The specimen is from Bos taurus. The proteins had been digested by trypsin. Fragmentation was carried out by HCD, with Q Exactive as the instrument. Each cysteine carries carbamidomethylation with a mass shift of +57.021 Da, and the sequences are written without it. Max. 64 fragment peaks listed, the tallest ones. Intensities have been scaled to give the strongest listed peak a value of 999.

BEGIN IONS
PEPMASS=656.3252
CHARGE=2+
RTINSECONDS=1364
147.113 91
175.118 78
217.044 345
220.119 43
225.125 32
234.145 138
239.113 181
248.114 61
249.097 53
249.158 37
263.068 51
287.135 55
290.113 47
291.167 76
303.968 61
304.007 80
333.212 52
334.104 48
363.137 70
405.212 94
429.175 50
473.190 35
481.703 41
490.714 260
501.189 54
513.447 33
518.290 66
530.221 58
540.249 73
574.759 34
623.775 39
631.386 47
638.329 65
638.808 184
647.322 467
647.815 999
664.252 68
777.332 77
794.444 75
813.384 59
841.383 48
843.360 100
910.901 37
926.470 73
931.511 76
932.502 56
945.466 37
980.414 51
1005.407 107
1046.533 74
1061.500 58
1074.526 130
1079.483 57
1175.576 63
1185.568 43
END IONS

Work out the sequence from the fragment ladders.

With m/z 656.3252 and charge 2+, the precursor has a neutral mass of 1310.636 Da.

The y-ion series, read from the C-terminus, with a start of 19.018 (water plus a proton):
y1 147.113: +128.095 = K
y2 234.145: +87.032 = S
y3 291.167: +57.022 = G
y4 405.212: +114.045 = N
y5 518.290: +113.078 = L/I
y6 631.386: +113.096 = L/I
y7 794.444: +163.058 = Y
y8 931.511: +137.067 = H
y9 1046.533: +115.022 = D
Last y ion to whole peptide (MH+): 265.11 = a gap consistent with H + Q

The steps fix <gap 265.11>DHYLLNGSK, where a mass stands for residues that they leave open. Read L as L or I.

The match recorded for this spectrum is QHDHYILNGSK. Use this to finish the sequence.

265.11: QH, 265.117 by calculation
The whole peptide comes to 1310.637 Da, against 1310.636 measured.

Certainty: 99%
Annotated peaks: 147.11 is y1 | 234.15 is y2 | 291.17 is y3 | 405.21 is y4 | 518.29 is y5 | 631.39 is y6 | 794.44 is y7 | 931.51 is y8 | 1046.53 is y9 | 248.11 is b2-H2O | 249.10 is b2-NH3 | 363.14 is b3-H2O | 501.19 is b4-NH3 | 664.25 is b5-NH3 | 777.33 is b6-NH3 | 1061.50 is b9-NH3 | 574.76 is b10-NH3^2 | 647.32 is precursor-H2O^2 | 647.82 is precursor-NH3^2